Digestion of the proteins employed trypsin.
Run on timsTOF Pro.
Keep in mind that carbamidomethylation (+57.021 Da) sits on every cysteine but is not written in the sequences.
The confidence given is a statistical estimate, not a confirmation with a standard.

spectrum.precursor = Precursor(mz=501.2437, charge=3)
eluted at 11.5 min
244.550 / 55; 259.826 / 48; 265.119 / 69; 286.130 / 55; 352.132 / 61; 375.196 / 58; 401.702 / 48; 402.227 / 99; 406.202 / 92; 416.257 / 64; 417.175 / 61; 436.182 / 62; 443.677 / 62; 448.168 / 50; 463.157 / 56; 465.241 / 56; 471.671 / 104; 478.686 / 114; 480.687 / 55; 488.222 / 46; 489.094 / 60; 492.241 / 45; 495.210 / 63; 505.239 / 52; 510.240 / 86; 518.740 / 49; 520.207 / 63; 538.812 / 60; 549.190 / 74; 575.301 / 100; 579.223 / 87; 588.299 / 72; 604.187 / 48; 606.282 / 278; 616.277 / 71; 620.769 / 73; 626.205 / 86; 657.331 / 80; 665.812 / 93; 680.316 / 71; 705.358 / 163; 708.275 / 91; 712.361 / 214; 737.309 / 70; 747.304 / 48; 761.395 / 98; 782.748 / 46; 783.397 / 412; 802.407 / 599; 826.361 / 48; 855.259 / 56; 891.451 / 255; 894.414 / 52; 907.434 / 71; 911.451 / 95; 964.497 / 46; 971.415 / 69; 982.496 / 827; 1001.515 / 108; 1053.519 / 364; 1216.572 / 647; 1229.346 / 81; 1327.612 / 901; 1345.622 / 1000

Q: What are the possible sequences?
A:
* GVEYAAQAHEAEVK (very strong, 99%)

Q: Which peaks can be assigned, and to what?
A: 575.30 y5 | 712.36 y6 +H | 783.40 y7 +A | 911.45 y8 +Q | 982.50 y9 +A | 1053.52 y10 +A | 1216.57 y11 +Y | 406.20 y11+++ | 1345.62 y12 +E | 894.41 y8-NH3 | 964.50 y9-H2O | 1327.61 y12-H2O